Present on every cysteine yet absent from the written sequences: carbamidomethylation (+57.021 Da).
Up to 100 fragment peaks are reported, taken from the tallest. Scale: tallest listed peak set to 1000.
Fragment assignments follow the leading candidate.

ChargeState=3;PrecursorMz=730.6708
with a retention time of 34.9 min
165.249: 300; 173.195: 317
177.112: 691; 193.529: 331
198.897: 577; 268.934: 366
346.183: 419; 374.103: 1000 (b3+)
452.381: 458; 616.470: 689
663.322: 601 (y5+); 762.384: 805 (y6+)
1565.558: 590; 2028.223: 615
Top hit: [Gln->pyro-Glu]-QDM[Oxidation]VDDQELLELVEMEVR (prob. 60%)
Precursor neutral mass: 2188.991 Da

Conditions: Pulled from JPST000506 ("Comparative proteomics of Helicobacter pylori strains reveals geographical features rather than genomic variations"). Experimental condition: organism: Helicobacter pylori. Digestion enzyme: trypsin.